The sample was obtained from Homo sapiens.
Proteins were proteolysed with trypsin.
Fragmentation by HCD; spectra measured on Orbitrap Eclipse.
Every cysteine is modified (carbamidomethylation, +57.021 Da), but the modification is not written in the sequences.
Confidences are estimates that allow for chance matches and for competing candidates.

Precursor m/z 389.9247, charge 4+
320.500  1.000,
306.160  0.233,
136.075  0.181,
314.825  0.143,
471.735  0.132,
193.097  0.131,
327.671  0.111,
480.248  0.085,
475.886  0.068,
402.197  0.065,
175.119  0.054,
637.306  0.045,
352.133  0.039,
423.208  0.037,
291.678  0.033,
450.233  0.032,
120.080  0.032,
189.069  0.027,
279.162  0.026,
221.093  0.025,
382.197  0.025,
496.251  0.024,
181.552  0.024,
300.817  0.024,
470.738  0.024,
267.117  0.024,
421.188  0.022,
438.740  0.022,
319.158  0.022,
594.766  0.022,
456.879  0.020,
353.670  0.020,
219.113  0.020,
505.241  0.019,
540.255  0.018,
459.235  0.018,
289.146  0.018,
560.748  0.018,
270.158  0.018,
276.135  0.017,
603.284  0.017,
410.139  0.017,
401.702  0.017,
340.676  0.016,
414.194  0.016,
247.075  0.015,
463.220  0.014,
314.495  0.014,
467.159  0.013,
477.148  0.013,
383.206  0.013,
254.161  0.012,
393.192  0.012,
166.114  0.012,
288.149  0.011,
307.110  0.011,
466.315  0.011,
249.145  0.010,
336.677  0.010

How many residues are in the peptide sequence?
Peptide length = 12 residues.

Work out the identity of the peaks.
175.12 = y1, 306.16 = y2, 421.19 = y3, 289.15 = y4++, 193.10 = y4+++, 353.67 = y5++, 288.15 = y6+++, 480.25 = y7++, 320.50 = y7+++, 603.28 = y9++, 456.88 = y10+++, 475.89 = y11+++, 189.07 = b2, 352.13 = b3, 423.21 = y6-NH3++, 471.74 = y7-NH3++, 594.77 = y9-NH3++, 221.09 = GY internal, 247.08 = MD internal, 254.16 = PR internal, 383.21 = PRE internal, 410.14 = YMD internal, 467.16 = GYMD internal, 136.08 = immonium Y

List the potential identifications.
1. MGYMDPRERDMR (prob. 0.99)

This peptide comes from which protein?
Splicing factor, proline- and glutamine-rich (SFPQ, P23246), residues 600 to 611.